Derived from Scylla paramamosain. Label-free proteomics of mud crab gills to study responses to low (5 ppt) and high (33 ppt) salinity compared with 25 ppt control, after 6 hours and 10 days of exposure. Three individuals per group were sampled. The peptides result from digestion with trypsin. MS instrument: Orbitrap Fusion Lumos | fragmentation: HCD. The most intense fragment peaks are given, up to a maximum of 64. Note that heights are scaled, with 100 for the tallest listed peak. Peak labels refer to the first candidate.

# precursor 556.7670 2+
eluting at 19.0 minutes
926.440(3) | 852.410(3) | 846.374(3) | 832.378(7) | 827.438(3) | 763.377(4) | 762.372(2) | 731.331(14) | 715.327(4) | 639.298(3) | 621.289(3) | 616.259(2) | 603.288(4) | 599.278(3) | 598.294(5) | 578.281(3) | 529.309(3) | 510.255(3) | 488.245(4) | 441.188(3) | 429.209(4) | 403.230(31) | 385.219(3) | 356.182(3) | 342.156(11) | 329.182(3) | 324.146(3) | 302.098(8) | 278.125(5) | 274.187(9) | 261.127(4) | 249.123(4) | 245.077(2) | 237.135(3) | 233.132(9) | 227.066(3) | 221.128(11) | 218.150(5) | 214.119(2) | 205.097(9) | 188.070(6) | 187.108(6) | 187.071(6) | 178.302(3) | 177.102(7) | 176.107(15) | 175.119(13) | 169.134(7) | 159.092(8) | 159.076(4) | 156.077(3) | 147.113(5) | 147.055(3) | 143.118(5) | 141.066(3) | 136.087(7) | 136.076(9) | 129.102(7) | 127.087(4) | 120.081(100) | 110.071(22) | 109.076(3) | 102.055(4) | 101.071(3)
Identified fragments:
mz,ion
147.11,y1
218.15,y2
510.26,y4
639.30,y5
852.41,y7
261.13,b2
129.10,y1-H2O
329.18,y3-H2O
621.29,y5-H2O
233.13,a2
102.06,imm. E
136.08,imm. Y
Rank 1: M[+15.9949]LNVEYEAK (confidence 90%)
Mods: oxidation on M1 | Theoretical neutral mass: 1111.5220 Da | Precursor mass error: -2.3 ppm | Intensity explained: 12% | Backbone bonds with an ion: 5 of 8 | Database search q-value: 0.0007 | Protein match: Uncharacterized protein (O3P69_005638, A0AAW0U8J3) | Protein positions: 26-34 | Species: Scylla paramamosain | Order not fixed by the main ion series: M1-L2, N3-V4, Y6-E7